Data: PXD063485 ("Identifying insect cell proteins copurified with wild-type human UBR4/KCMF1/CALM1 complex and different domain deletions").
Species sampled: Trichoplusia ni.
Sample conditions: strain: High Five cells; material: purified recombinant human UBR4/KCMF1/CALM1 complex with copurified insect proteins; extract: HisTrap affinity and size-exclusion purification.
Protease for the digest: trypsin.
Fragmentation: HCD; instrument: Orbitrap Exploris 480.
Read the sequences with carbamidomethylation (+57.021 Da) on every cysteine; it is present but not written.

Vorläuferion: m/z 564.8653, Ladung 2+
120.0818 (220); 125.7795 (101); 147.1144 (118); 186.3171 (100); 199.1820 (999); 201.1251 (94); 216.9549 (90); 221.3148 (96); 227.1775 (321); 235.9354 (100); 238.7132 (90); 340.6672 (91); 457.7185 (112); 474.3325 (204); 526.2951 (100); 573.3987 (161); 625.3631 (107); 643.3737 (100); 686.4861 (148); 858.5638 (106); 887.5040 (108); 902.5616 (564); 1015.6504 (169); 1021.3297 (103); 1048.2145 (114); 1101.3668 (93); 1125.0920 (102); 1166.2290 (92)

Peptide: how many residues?
A total of 10 residues.

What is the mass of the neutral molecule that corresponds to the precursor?
Mass (neutral) 1127.716 Da, computed as (m/z − 1.00728) × 2.

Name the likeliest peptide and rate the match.
LLSELVTLLK
Assignment confidence: confident, 99%
Alternatives: nothing close

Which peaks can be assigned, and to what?
147.1144 (y1), 199.1820 (a2), 201.1251 (int(LS)), 227.1775 (b2), 474.3325 (y4), 573.3987 (y5), 686.4861 (y6), 902.5616 (y8), 1015.6504 (y9)

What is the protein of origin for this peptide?
Nucleosome-remodeling factor subunit NURF301 isoform X1 (LOC113508019, A0A7E5X274), residues 1038 to 1047.

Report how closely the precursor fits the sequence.
Since the calculated m/z is 564.8656, the error works out to -0.5 ppm.

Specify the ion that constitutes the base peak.
At m/z 199.1820 the ion is a2, which denotes the first 2 residues (LL), charge 1+, minus CO.